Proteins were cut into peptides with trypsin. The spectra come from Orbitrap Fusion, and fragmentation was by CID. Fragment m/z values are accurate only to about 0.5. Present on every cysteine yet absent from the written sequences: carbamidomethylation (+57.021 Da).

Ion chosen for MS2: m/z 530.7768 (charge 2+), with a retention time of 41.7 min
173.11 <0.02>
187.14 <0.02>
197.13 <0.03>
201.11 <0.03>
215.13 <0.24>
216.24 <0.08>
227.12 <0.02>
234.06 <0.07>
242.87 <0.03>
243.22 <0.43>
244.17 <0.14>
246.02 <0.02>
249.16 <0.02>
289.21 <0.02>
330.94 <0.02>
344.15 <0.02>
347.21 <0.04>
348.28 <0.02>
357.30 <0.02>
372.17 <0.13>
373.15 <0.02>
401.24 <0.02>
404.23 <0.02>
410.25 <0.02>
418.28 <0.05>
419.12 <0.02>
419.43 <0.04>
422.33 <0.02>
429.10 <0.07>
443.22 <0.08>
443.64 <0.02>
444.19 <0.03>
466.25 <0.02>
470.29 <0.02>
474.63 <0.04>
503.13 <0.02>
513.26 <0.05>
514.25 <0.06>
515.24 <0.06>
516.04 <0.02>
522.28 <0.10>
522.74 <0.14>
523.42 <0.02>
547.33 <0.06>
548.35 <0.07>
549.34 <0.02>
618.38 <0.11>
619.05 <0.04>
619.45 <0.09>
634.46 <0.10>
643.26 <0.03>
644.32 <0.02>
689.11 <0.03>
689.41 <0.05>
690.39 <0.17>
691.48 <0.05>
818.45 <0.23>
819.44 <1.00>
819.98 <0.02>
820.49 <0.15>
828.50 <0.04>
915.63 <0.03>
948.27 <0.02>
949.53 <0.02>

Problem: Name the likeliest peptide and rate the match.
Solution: LEEAAEALSK
Confidence in the match: 0.99

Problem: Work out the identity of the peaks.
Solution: 243.22: b2, 215.13: a2, 818.45: y8, 522.74: prec-NH3++, 372.17: b3, 618.38: y6, 443.22: b4, 234.06: y2, 514.25: b5, 547.33: y5, 689.41: y7, 418.28: y4, 347.21: y3, 643.26: b6, 373.15: b3 13C, 419.12: y4 13C

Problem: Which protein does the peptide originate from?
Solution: Clathrin light chain (AB1Y20_006452, A0AB34IZU8), residues 150 to 159.

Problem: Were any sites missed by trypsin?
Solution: The peptide contains none.

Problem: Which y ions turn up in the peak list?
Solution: y2, y3, y4, y5, y6, y7 and y8.

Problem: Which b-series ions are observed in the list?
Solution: b2, b3, b4, b5 and b6.